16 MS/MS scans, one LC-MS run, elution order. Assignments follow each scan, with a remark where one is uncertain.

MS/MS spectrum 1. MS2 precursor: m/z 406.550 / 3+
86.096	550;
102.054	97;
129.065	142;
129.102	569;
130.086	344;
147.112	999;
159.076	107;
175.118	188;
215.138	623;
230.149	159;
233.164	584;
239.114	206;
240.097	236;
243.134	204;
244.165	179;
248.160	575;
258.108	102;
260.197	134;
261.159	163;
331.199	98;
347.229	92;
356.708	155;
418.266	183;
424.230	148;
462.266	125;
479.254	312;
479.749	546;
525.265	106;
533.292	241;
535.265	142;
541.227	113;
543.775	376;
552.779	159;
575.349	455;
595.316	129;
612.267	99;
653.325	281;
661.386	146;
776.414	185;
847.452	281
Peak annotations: y1+ = 147.11 | y2+ = 248.16 | y3+ = 347.23 | y4+ = 418.27 | y5+ = 533.29 | y6+ = 661.39 | y6++ = 331.20 | y7+ = 776.41 | y8+ = 847.45 | y8++ = 424.23 | y10++ = 552.78 | b2+ = 243.13 | y1-H2O+ = 129.10 | y1-NH3+ = 130.09 | y2-H2O+ = 230.15 | y9-H2O++ = 479.25 | y9-NH3++ = 479.75 | y10-H2O++ = 543.78 | a2+ = 215.14 | int. EQ-H2O = 240.10 | int. EQ = 258.11 | imm(L/I) = 86.10 | imm(E) = 102.05
Peptide: LEQADKDAVTK
Match probability: 99%
Order taken from the database: none

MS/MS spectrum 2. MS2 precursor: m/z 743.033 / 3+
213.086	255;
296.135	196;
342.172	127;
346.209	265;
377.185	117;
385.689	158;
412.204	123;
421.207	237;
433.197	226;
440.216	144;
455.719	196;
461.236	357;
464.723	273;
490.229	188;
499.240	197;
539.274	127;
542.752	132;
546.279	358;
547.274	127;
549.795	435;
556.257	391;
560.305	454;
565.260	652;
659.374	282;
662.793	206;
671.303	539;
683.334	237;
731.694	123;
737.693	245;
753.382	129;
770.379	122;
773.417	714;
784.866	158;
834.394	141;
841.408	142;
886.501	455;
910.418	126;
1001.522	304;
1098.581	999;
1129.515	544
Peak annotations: y3+ = 346.21 | y4+ = 461.24 | y5+ = 560.31 | y6+ = 659.37 | y7+ = 773.42 | y8+ = 886.50 | y9+ = 1001.52 | y10+ = 1098.58 | y10++ = 549.80 | b3+ = 296.14 | b4+ = 433.20 | b5+ = 546.28 | b6+ = 683.33 | b6++ = 342.17 | b7++ = 385.69 | b8+ = 841.41 | b8++ = 421.21 | b9++ = 464.72 | b11+ = 1129.52 | b11++ = 565.26 | b13++ = 671.30 | b15++ = 784.87 | b16++ = 834.39 | b8-H2O++ = 412.20 | b9-H2O++ = 455.72 | b11-H2O++ = 556.26 | b13-NH3++ = 662.79 | int. PD = 213.09 | int. NPDI = 440.22
Peptide: SAHHIHSASSNPDINVVDAQK
Match probability: 99%
Order taken from the database: S1-H3, S10-N11, A19-K21

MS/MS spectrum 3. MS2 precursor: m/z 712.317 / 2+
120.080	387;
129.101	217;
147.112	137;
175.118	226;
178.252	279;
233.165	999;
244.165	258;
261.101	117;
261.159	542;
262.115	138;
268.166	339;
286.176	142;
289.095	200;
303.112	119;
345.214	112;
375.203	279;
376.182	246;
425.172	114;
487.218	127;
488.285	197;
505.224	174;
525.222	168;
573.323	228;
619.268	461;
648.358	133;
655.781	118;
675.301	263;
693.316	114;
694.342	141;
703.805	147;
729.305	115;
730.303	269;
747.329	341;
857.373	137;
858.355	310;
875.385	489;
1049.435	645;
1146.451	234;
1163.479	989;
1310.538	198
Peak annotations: y1+ = 147.11 | y3+ = 376.18 | y4+ = 505.22 | y5+ = 619.27 | y6+ = 747.33 | y7+ = 875.39 | y8+ = 1049.44 | y8++ = 525.22 | y9+ = 1163.48 | y10+ = 1310.54 | y10++ = 655.78 | b2+ = 261.16 | b3+ = 375.20 | y1-H2O+ = 129.10 | y4-H2O+ = 487.22 | y6-H2O+ = 729.31 | y6-NH3+ = 730.30 | y7-H2O+ = 857.37 | y7-NH3+ = 858.36 | y9-NH3+ = 1146.45 | a2+ = 233.17 | prec-NH3++ = 703.81 | int. NC[+71.0371]-CO = 261.10 | int. NC[+71.0371] = 289.10 | int. C[+71.0371]Q = 303.11 | imm(F) = 120.08
Peptide: IFNC[+71.0371]QQNENDK
Match probability: 90%

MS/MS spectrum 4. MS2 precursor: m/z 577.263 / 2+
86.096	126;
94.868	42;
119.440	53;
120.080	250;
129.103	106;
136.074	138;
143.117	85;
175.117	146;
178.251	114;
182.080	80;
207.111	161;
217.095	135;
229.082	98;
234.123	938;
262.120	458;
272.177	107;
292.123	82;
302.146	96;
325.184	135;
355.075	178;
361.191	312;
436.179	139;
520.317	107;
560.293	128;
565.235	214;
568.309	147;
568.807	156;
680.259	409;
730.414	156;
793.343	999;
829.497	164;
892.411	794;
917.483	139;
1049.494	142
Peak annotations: y4+ = 565.24 | y5+ = 680.26 | y6+ = 793.34 | y7+ = 892.41 | b2+ = 262.12 | b3+ = 361.19 | y1-H2O+ = 129.10 | a2+ = 234.12 | imm(L/I) = 86.10 | imm(F) = 120.08
Peptide: NFVIDEC[+71.0371]DK
Match probability: 90%

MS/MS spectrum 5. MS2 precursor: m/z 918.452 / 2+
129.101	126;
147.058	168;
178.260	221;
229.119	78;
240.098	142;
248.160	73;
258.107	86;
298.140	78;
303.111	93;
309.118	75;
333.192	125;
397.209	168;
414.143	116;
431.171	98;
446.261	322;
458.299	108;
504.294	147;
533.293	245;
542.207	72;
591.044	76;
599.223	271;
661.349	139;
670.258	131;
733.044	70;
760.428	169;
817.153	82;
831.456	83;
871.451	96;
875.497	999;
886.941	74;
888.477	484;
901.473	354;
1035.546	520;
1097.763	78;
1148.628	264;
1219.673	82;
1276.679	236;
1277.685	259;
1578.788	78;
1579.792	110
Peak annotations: y2+ = 248.16 | y4+ = 446.26 | y5+ = 533.29 | y6+ = 661.35 | y8+ = 831.46 | y9+ = 888.48 | y10+ = 1035.55 | y11+ = 1148.63 | y12+ = 1219.67 | y13+ = 1276.68 | y15+ = 1578.79 | b2+ = 258.11 | y1-H2O+ = 129.10 | y9-NH3+ = 871.45 | b2-H2O+ = 240.10 | b3-H2O+ = 414.14 | b4-H2O+ = 542.21 | b5-H2O+ = 599.22 | b6-H2O+ = 670.26 | int. QC[+71.0371] = 303.11 | int. QC[+71.0371]Q = 431.17 | y13+ iso1 = 1277.69 | y15+ iso1 = 1579.79
Peptide: EQC[+71.0371]QGALFGAVQSPTTK
Match probability: 90%

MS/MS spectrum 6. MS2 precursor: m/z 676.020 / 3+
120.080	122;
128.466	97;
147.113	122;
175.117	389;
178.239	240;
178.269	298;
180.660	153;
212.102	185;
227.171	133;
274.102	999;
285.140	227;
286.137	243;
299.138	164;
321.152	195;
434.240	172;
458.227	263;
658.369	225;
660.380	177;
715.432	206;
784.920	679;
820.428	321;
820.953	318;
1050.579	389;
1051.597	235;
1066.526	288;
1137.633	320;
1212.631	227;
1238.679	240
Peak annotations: y1+ = 175.12 | y9+ = 1050.58 | y10+ = 1137.63 | y11+ = 1238.68 | y15++ = 784.92 | y16++ = 820.43 | b3+ = 274.10 | b5+ = 458.23 | int. GDL = 286.14 | imm(F) = 120.08
Peptide: TGDLAGTATTSSFTEAVIKR
Match probability: 90%
Order taken from the database: T1-D3, G6-T9, S12-K19

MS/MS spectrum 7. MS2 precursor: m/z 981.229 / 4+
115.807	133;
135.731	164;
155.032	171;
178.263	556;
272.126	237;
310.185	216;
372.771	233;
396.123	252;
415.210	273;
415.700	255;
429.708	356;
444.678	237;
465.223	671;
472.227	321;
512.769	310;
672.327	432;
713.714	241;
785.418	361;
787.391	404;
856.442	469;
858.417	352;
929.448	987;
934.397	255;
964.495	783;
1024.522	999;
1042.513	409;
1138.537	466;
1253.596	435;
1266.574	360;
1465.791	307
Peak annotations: y3+ = 415.21 | y5+ = 672.33 | y6+ = 785.42 | y7+ = 856.44 | y9+ = 1024.52 | y9++ = 512.77 | b8+ = 858.42 | b8++ = 429.71 | b9+ = 929.45 | b9++ = 465.22 | b10+ = 1042.51 | int. PVM[Oxidation]Q = 472.23
Peptide: AM[Oxidation]KDPEVAAIMQDPVM[Oxidation]QSILQQAQQNPAALQEHMK
Match probability: 35%
Also possible: AM[Oxidation]KDPEVAAIM[Oxidation]QDPVMQSILQQAQQNPAALQEHMK - 20%; other - 45%
The site of the modification is ambiguous.

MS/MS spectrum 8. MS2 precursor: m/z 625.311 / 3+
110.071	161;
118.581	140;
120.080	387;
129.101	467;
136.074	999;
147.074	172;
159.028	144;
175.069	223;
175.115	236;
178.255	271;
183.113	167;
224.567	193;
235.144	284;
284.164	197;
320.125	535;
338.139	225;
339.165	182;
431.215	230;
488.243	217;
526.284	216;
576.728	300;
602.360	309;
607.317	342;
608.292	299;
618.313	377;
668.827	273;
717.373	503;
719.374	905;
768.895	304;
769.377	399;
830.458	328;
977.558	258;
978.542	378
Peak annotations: y5+ = 602.36 | y7+ = 830.46 | y8+ = 977.56 | y10++ = 618.31 | y12++ = 719.37 | y13++ = 768.90 | b2+ = 175.07 | b3+ = 338.14 | b3-H2O+ = 320.13 | a2+ = 147.07 | int. VTTE = 431.22 | imm(F) = 120.08 | imm(Y) = 136.07
Peptide: SSYVTTEEFIDEVAKR
Match probability: 90%
Order taken from the database: I10-D11, E12-R16

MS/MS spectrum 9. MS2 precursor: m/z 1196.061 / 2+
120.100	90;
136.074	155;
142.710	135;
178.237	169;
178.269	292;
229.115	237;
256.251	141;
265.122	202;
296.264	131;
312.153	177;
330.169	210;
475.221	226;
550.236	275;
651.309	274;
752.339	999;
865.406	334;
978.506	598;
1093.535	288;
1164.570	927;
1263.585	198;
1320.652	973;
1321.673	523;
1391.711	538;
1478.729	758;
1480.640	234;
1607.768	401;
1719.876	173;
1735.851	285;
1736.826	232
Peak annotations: y5+ = 550.24 | y7+ = 752.34 | y8+ = 865.41 | y9+ = 978.51 | y10+ = 1093.54 | y11+ = 1164.57 | y13+ = 1320.65 | y14+ = 1391.71 | y15+ = 1478.73 | y16+ = 1607.77 | y17+ = 1735.85 | b2+ = 229.12 | b3+ = 330.17 | b3-H2O+ = 312.15 | b4-H2O+ = 475.22 | imm(Y) = 136.07
Peptide: VETYYQESAGVADLITTC[+71.0371]SGGR
Match probability: 90%

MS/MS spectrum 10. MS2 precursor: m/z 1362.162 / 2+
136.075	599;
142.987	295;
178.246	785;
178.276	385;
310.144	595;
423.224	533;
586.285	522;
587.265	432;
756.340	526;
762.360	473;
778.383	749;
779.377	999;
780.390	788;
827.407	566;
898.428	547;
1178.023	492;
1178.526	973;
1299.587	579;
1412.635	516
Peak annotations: y6+ = 756.34 | y8+ = 898.43 | y12+ = 1299.59 | y13+ = 1412.64 | imm(Y) = 136.08
Peptide: KLEAAAQDAINWLDASQAASTEEYK
Match probability: 60%
Also possible: other - 40%

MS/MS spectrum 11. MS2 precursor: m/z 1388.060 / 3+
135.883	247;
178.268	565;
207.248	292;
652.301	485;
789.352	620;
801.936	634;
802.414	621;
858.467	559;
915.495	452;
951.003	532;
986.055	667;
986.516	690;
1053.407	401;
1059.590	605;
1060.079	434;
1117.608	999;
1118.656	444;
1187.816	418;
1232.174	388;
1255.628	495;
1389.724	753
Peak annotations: y9+ = 1117.61 | b6+ = 652.30 | b7+ = 789.35 | b11+ = 1255.63 | b15++ = 858.47
Peptide: LASDHQHPQLQPIHILAAFIETPEDGSVPYLQNLIEK
Match probability: 60%
Also possible: other - 40%

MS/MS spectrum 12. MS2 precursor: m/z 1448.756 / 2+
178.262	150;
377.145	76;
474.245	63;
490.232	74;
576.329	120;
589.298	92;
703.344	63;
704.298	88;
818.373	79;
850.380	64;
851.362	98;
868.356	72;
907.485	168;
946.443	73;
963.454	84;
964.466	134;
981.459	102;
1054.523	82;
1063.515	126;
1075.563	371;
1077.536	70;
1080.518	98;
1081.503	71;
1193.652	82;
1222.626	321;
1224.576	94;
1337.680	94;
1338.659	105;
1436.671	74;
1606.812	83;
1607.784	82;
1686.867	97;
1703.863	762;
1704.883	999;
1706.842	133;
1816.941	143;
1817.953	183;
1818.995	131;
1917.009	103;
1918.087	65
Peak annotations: y5+ = 576.33 | y10+ = 1075.56 | y11+ = 1222.63 | y12+ = 1337.68 | y15+ = 1606.81 | y16+ = 1703.86 | y17+ = 1816.94 | b9+ = 981.46 | b10+ = 1080.52 | y16-NH3+ = 1686.87 | b7-NH3+ = 704.30 | b8-H2O+ = 850.38 | b8-NH3+ = 851.36 | b9-H2O+ = 963.45 | b10-NH3+ = 1063.52 | y17+ iso1 = 1817.95
Peptide: GGLTYNDFLVLPGLVDFPSSEVSLQTK
Match probability: 90%
Order taken from the database: G1-L9, G13-V15, P18-V22, S23-K27

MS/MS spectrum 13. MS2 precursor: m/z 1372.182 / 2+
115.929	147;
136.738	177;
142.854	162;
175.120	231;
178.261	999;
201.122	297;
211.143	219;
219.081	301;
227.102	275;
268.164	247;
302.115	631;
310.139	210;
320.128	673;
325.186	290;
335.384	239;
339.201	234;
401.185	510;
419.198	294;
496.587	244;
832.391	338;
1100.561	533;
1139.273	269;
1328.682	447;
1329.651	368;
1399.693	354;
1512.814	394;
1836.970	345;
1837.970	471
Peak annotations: y9+ = 1100.56 | y11+ = 1328.68 | y12+ = 1399.69 | y13+ = 1512.81 | y16+ = 1836.97 | b2+ = 219.08 | b3+ = 320.13 | b4+ = 419.20 | b3-H2O+ = 302.12 | b4-H2O+ = 401.19 | int. TV = 201.12 | int. PE = 227.10 | int. PVQ = 325.19 | y16+ iso1 = 1837.97
Peptide: SMTVFDPEPVQLADLSTQFFLTEK
Match probability: 90%
Order taken from the database: S1-M2, F5-E8, P9-Q11, D14-L15, S16-K24

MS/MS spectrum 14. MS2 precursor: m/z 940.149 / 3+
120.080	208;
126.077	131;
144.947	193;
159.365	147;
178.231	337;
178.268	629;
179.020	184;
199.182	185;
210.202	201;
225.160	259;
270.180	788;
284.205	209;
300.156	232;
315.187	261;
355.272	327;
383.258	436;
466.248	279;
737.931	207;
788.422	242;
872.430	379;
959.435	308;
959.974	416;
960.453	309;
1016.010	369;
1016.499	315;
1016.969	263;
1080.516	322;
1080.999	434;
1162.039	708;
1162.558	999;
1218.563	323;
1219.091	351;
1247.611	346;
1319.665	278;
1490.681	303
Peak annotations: y3+ = 466.25 | y6+ = 872.43 | y9+ = 1247.61 | y11+ = 1490.68 | y15++ = 959.44 | y16++ = 1016.01 | y17++ = 1080.52 | y18++ = 1162.04 | b3+ = 270.18 | b4+ = 383.26 | a4+ = 355.27 | int. ELG = 300.16 | imm(F) = 120.08
Peptide: LGVLIYELGELQDQFIDKYDQYR
Match probability: 90%
Order taken from the database: L1-V3, G9-Q12, D13-Q14, F15-D17, K18-D20, Q21-R23

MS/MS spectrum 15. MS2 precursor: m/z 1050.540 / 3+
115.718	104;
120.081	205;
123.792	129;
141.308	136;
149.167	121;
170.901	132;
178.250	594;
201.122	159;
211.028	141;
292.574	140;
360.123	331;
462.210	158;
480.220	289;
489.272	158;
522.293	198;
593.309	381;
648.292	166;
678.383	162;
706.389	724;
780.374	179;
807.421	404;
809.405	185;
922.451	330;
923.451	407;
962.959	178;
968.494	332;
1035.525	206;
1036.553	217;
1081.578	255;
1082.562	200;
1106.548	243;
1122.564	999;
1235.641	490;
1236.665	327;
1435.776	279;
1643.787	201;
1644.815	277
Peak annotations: y4+ = 522.29 | y6+ = 678.38 | y7+ = 807.42 | y8+ = 922.45 | y9+ = 1035.53 | y10+ = 1122.56 | y11+ = 1235.64 | y13+ = 1435.78 | b4+ = 480.22 | b5+ = 593.31 | b6+ = 706.39 | b8+ = 968.49 | b9+ = 1081.58 | y21-H2O++ = 1082.56 | b4-H2O+ = 462.21 | int. SL = 201.12 | int. LIFD = 489.27 | imm(F) = 120.08
Peptide: EHNVLIFDLGGGTFDVSLLSIDEGVFEVK
Match probability: 90%
Order taken from the database: E1-V4, F7-D8, G10-V16, S17-L18, G24-V25, F26-K29

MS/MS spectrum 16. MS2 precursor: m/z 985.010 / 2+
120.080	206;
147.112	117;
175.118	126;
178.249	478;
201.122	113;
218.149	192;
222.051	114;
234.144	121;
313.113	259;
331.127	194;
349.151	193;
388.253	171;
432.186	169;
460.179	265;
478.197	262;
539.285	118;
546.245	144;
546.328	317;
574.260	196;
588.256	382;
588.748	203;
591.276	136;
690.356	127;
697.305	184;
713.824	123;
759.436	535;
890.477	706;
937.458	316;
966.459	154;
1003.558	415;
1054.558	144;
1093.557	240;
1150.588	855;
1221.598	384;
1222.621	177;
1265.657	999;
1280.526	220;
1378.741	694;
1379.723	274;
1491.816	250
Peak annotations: y1+ = 147.11 | y2+ = 218.15 | y4+ = 388.25 | y6+ = 546.33 | y9+ = 759.44 | y10+ = 890.48 | y11+ = 1003.56 | y13+ = 1265.66 | y14+ = 1378.74 | y15+ = 1491.82 | b3+ = 331.13 | b4+ = 478.20 | b5+ = 591.28 | b8+ = 966.46 | y2-NH3+ = 201.12 | b3-H2O+ = 313.11 | b4-H2O+ = 460.18 | b5-NH3+ = 574.26 | int. SNF = 349.15 | imm(F) = 120.08
Peptide: ESNFLIDFLMGGVSAAVAK
Match probability: 99%
Order taken from the database: E1-N3, D7-F8, G11-V13, S14-A15, A16-V17

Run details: Recorded for this sample: organism: Saccharomyces cerevisiae. Enzyme: trypsin. Peptide fragmentation: HCD.